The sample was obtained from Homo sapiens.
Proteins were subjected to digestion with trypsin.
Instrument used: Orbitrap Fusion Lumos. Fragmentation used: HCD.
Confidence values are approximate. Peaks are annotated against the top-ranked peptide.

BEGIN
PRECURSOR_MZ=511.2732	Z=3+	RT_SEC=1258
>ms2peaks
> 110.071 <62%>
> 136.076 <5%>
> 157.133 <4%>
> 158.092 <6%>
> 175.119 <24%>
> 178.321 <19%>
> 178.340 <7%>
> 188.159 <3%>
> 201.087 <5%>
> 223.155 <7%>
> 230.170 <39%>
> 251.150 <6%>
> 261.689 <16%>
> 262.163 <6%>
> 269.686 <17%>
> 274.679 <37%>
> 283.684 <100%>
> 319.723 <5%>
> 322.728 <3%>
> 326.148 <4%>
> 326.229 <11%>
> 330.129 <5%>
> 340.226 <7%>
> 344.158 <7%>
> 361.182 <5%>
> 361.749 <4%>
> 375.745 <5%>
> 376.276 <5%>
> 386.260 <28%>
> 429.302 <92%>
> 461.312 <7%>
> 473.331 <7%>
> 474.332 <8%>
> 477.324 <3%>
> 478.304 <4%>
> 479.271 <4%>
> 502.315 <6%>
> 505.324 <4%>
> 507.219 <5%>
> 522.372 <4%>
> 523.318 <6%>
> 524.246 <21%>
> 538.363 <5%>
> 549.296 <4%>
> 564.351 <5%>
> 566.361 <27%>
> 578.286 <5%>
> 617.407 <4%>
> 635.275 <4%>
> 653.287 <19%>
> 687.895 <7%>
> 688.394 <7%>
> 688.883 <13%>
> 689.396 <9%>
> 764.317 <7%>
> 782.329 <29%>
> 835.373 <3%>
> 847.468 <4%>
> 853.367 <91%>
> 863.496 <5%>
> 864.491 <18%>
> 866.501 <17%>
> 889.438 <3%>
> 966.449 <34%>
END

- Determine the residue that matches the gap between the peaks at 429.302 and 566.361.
  Delta = 137.059; match: histidine (H) (residue mass 137.059).

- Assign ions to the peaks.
  283.684 b3^2, 429.302 b2, 853.367 y7, 110.071 immonium H, 230.170 whole tag, 274.679 b3-H2O^2, 966.449 y8, 782.329 y6, 566.361 b3, 175.119 y1, 524.246 y4, 653.287 y5, 223.155 int. HL-CO, 340.226 b4^2, 344.158 y3-NH3, 764.317 y6-H2O, 251.150 int. HL, 158.092 y1-NH3, 375.745 b5^2, 361.182 y3, 330.129 int. AEE, 136.076 immonium Y, 538.363 a3, 201.087 int. AE, 507.219 y4-NH3, 635.275 y5-H2O

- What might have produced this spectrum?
  AK(tmt)HLAEEYGER (secure, 99%)